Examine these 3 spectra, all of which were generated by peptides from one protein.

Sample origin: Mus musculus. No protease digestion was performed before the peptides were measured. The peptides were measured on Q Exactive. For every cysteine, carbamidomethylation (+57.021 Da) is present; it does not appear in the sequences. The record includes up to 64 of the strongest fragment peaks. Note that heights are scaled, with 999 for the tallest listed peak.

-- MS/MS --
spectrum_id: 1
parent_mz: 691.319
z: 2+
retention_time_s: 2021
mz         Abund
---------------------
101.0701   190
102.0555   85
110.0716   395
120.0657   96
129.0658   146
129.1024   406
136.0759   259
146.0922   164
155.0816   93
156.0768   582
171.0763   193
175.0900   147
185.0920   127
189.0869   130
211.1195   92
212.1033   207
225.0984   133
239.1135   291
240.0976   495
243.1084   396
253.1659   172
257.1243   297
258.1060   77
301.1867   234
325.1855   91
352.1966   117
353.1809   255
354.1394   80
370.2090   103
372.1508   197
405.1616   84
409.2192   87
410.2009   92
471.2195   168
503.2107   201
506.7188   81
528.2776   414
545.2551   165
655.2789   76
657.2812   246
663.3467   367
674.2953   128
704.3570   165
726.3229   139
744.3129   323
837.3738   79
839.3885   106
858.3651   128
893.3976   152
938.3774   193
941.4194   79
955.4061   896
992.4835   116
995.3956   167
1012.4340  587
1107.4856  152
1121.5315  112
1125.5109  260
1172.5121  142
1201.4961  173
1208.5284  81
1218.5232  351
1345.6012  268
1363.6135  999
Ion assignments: 156.0768 -> y1 +H, 243.1084 -> y2 +S, 372.1508 -> y3 +E, 471.2195 -> y4 +V, 657.2812 -> y6 +GE, 744.3129 -> y7 +S, 858.3651 -> y8 +N, 955.4061 -> y9 +P, 1012.4340 -> y10 +G, 506.7188 -> y10++, 1125.5109 -> y11 +L, 257.1243 -> b2 +QQ, 370.2090 -> b3 +L, 225.0984 -> y2-H2O, 354.1394 -> y3-H2O, 938.3774 -> y9-NH3, 995.3956 -> y10-NH3, 239.1135 -> b2-H2O, 240.0976 -> b2-NH3, 352.1966 -> b3-H2O, 353.1809 -> b3-NH3, 409.2192 -> b4-H2O, 410.2009 -> b4-NH3, 893.3976 -> b9-H2O, 992.4835 -> b10-H2O, 1121.5315 -> b11-H2O, 101.0701 -> a1, 155.0816 -> internal GP, 212.1033 -> internal PN, 102.0555 -> imm E, 110.0716 -> imm H
Assignment: QQLGPNSGEVESH
How sure: 99%

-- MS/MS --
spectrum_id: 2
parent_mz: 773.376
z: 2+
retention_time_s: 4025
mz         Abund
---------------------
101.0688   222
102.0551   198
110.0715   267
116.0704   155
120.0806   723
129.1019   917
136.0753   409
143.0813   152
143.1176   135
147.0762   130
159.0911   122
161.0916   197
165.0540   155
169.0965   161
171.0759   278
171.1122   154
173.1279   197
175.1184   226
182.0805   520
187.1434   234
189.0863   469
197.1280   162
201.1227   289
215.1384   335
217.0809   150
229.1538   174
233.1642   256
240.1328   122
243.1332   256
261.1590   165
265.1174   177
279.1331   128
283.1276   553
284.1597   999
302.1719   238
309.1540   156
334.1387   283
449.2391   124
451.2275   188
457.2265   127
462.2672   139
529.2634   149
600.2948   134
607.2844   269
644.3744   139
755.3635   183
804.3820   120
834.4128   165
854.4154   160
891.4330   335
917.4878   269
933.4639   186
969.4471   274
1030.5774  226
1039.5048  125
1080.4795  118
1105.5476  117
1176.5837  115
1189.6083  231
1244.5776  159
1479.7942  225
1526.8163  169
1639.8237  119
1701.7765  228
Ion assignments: 182.0805 -> y1 +Y, 283.1276 -> y2 +T, 854.4154 -> y8, 969.4471 -> y9 +D, 1244.5776 -> y11 +FQ, 189.0863 -> b2 +ST, 302.1719 -> b3 +L, 449.2391 -> b4 +F, 1105.5476 -> b10, 1176.5837 -> b11 +A, 265.1174 -> y2-H2O, 1080.4795 -> y10-NH3, 171.0759 -> b2-H2O, 284.1597 -> b3-H2O, 161.0916 -> a2, 120.0806 -> imm F, 136.0753 -> imm Y
Assignment: STLFQDKLGDASTY
How sure: 99%

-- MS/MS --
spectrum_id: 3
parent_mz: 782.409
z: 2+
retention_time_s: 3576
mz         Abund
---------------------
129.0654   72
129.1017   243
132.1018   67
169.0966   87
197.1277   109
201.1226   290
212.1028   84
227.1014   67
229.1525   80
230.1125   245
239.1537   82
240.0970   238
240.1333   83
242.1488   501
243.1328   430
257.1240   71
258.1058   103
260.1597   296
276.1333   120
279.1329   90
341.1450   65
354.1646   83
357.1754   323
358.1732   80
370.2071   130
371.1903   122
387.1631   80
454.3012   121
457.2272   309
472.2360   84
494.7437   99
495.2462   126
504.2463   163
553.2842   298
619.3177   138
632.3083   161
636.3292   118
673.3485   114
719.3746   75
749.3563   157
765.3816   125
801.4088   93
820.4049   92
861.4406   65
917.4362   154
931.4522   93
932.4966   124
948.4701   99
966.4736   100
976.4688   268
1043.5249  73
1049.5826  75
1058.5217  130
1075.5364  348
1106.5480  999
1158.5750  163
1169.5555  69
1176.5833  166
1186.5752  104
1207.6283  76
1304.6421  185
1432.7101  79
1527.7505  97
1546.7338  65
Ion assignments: 132.1018 -> y1 +L, 260.1597 -> y2 +Q, 932.4966 -> y8, 1207.6283 -> y10 +FQ, 357.1754 -> b3 +VEQ, 504.2463 -> b4 +F, 861.4406 -> b7 +QKT, 976.4688 -> b8 +D, 1075.5364 -> b9 +V, 1176.5833 -> b10 +T, 1304.6421 -> b11 +Q, 1432.7101 -> b12 +Q, 242.1488 -> y2-H2O, 243.1328 -> y2-NH3, 370.2071 -> y3-H2O, 371.1903 -> y3-NH3, 472.2360 -> y4-NH3, 1043.5249 -> y9-NH3, 1158.5750 -> b10-H2O, 201.1226 -> a2, 948.4701 -> a8, 358.1732 -> internal TQQ
Assignment: VEQFQKTDVTQQL
How sure: 90%

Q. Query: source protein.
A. Apolipoprotein A-IV (Apoa4, P06728).

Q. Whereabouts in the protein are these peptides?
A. VEQFQKTDVTQQL (46-58), STLFQDKLGDASTY (59-72), QQLGPNSGEVESH (327-339).

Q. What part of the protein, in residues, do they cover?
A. The peptides include 40 of the 395 residues of the protein (10%).